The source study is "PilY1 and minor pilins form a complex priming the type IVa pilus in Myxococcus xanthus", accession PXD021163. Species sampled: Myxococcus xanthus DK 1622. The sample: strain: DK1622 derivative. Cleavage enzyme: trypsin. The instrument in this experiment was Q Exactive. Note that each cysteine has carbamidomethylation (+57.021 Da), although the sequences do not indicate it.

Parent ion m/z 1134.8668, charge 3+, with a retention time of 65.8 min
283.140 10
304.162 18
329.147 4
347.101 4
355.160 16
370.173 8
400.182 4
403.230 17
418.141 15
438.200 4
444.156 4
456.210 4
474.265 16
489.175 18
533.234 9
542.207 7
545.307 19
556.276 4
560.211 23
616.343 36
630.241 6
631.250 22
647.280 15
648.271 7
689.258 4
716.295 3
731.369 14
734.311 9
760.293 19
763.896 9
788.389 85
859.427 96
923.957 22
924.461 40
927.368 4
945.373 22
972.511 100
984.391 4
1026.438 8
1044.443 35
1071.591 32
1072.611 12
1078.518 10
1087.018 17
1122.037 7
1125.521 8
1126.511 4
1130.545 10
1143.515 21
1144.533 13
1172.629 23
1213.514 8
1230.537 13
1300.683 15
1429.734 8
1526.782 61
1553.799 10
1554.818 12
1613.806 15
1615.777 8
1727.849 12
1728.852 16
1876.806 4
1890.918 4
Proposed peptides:
* AACDAAAEGQVVSPANYNSPEQTVIAGDAAAVER - 99%
Modified residues: only the fixed ones | Elemental formula: C141H224N42O54S | Calculated mass: 3401.5794 Da | Mass error: -0.2 ppm | Share of listed intensity explained: 83% | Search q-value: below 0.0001 | Protein: Malonyl CoA-acyl carrier protein transacylase (fabD, Q1D340) | Position in protein: 144-177 | Order not fixed by the main ion series: A1-D4, G9-Q10, P14-N16, E33-R34
Peak labels: y_2 = 304.162; y_3 = 403.230; y_4 = 474.265; y_5 = 545.307; y_6 = 616.343; y_7 = 731.369; y_8 = 788.389; y_9 = 859.427; y_10 = 972.511; y_11 = 1071.591; y_12 = 1172.629; y_13 = 1300.683; y_14 = 1429.734; y_15 = 1526.782; y_15^2 = 763.896; y_16 = 1613.806; y_17 = 1727.849; y_18 = 1890.918; y_21^2 = 1087.018; y_22^2 = 1130.545; b_4 = 418.141; b_5 = 489.175; b_6 = 560.211; b_7 = 631.250; b_8 = 760.293; b_10 = 945.373; b_11 = 1044.443; b_12 = 1143.515; b_13 = 1230.537; b_19 = 1876.806; y_21-17^2 = 1078.518; y_22-17^2 = 1122.037; b_6-18 = 542.207; b_10-18 = 927.368; b_11-18 = 1026.438; b_13-17 = 1213.514; int(PAN) = 283.140; int(DAAA) = 329.147; int(ACD) = 347.101; int(PEQ) = 355.160; int(SPAN) = 370.173; int(PEQT) = 456.210; int(PANYNS) = 647.280; y_17 13C = 1728.852